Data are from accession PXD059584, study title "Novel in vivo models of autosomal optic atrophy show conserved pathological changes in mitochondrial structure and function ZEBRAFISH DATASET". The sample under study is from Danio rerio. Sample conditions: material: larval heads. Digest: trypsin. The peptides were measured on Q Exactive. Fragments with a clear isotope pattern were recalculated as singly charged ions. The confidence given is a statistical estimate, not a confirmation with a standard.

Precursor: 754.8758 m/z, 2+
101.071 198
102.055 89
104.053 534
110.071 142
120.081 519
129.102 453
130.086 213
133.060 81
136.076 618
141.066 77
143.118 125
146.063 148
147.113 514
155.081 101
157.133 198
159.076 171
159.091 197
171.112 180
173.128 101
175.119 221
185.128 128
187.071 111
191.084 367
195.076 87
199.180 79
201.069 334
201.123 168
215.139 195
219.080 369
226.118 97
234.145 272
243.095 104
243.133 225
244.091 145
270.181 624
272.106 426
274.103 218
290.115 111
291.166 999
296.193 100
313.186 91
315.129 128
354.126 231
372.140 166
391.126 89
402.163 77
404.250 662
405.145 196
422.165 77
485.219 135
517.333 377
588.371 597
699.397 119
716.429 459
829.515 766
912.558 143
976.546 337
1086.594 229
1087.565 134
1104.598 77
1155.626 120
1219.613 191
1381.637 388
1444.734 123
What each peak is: y1 +K = 147.113, y2 +S = 234.145, y3 +G = 291.166, y4 +L = 404.250, y5 +L = 517.333, y6 +A = 588.371, y7 +Q = 716.429, y8 +L = 829.515, y9 +M(ox) = 976.546, y10 +Q = 1104.598, b2 +MS = 219.080, b3 +A = 290.115, b4 +D = 405.145, y1-H2O = 129.102, y1-NH3 = 130.086, y7-NH3 = 699.397, y10-H2O = 1086.594, b2-H2O = 201.069, b3-H2O = 272.106, a2 = 191.084, int(SA-H2O) = 141.066, int(LG-CO) = 143.118, int(AL-CO) = 157.133, int(SA) = 159.076, int(LG) = 171.112, int(AL) = 185.128, int(AD) = 187.071, int(DQ) = 244.091, int(SAD) = 274.103, int(LQA) = 313.186, int(ADQ) = 315.129, int(DQM(ox)) = 391.126, int(SADQ) = 402.163, imm(Q) = 101.071, imm(M) = 104.053
Proposed peptides:
* MSADQM(ox)LQALLGSK - 0.99
Elemental formula: C62H109N17O22S2 | Theoretical neutral mass: 1507.7375 Da | Precursor mass error: -0.3 ppm | Bond coverage: 12 of 13 | Source protein: Troponin I type 2a (Skeletal, fast), tandem duplicate 1 isoform X1 (tnni2a.1, A0AC58IV62) | Species: Danio rerio | Order taken from the database: M1-S2